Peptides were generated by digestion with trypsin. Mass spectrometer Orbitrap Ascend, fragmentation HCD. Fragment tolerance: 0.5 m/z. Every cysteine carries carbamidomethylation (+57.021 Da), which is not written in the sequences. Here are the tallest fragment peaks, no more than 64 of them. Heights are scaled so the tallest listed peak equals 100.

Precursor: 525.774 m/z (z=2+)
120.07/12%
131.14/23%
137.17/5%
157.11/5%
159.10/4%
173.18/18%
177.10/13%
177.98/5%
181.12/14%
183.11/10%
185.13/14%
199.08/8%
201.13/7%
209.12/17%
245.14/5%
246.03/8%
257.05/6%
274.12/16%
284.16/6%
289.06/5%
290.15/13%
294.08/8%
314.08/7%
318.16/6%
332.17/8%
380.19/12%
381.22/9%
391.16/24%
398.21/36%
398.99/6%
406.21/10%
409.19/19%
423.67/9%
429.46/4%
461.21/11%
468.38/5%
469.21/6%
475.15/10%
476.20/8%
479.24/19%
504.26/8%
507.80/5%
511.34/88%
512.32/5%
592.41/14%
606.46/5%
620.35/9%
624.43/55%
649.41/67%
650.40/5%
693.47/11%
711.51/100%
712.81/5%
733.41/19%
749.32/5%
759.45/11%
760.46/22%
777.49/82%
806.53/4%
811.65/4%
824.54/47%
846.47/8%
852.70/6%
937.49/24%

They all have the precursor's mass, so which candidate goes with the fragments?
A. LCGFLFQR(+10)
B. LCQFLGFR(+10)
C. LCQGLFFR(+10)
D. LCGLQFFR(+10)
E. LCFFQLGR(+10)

C = LCQGLFFR(+10).

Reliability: 0.99
Peaks accounted for: {"120.07": "imm. F", "185.13": "y(1)", "246.03": "a(2)", "274.12": "b(2)", "332.17": "y(2)", "461.21": "y(3)-H2O", "469.21": "y(7) 2+", "479.24": "y(3)", "592.41": "y(4)", "649.41": "y(5)", "650.40": "y(5) 13C", "759.45": "y(6)-H2O", "760.46": "y(6)-NH3", "777.49": "y(6)", "937.49": "y(7)"}